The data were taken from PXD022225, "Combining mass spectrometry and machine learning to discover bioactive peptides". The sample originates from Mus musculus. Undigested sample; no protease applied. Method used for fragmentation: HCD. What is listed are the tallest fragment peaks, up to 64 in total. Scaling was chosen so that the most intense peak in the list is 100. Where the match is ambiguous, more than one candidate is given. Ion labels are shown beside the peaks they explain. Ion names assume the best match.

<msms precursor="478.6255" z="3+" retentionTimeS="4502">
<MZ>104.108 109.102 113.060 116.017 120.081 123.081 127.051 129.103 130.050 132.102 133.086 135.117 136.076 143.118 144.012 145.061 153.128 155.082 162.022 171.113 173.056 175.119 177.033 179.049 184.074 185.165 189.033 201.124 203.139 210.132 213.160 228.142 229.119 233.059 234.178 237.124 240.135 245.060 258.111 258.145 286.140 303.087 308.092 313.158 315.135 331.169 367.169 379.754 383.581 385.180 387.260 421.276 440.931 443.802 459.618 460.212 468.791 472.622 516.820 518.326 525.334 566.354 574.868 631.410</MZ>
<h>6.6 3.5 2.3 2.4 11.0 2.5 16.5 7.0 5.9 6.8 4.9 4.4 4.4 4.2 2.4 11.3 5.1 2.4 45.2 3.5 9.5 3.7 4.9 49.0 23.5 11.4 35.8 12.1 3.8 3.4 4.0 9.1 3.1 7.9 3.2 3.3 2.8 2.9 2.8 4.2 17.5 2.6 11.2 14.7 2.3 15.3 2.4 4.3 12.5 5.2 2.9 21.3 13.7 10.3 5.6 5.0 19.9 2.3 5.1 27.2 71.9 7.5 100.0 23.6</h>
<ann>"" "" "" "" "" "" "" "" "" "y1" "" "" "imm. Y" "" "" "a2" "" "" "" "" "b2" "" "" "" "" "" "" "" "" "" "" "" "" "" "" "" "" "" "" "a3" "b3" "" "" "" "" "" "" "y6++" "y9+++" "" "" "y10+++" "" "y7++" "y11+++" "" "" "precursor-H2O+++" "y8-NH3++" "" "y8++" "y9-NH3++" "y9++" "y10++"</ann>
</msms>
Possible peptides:
1) GDIVYKRVSKRI [confident, 98%]
Formula: C64H112N20O17; Share of listed intensity explained: 42%; Backbone bonds with an ion: 7 of 11; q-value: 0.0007; Protein: Fatty acid-binding protein, liver (Fabp1, P12710); Species: Mus musculus; Neutral mass: 1432.855 Da; Residues the ladder does not order: R7-R11